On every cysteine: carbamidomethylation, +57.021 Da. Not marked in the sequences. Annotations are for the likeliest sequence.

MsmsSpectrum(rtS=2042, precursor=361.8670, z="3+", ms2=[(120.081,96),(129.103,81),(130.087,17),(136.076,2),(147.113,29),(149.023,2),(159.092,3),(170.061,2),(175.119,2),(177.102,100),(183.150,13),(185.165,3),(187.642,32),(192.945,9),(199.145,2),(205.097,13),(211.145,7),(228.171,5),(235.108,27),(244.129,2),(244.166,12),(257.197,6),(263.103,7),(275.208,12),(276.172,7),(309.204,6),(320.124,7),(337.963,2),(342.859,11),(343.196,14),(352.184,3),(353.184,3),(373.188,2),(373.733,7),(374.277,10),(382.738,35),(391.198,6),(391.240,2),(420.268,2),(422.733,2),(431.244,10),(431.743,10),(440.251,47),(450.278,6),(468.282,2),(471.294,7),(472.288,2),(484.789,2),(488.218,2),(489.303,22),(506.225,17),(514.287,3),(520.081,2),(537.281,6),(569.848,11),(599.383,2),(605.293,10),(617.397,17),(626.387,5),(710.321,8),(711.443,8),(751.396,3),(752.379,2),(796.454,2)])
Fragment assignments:
147.113  y1 +K
275.208  y2 +K
374.277  y3 +V
187.642  y3(2+)
489.303  y4 +D
617.397  y5 +K
309.204  y5(2+)
382.738  y6(2+) +F
440.251  y7(2+) +D
342.859  y8(3+) +F
205.097  b2 +GF
320.124  b3 +D
710.321  b6 +FKD
129.103  y1-18
130.087  y1-17
257.197  y2-18
471.294  y4-18
599.383  y5-18
373.733  y6-18(2+)
431.244  y7-18(2+)
177.102  a2
228.171  internal VK
235.108  internal FD-28
244.129  internal KD
263.103  internal FD
276.172  internal FK
343.196  internal KDV
391.198  internal DFK
506.225  internal DFKD
120.081  F immonium
431.743  y7-18(2+) 13C
Call: GFDFKDVKK
Probability correct: 0.99
Precursor error: +2.9 ppm | Matched intensity: 83% | Bonds covered: 8 of 8

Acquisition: Biological source: Homo sapiens. The data were collected using HCD fragmentation.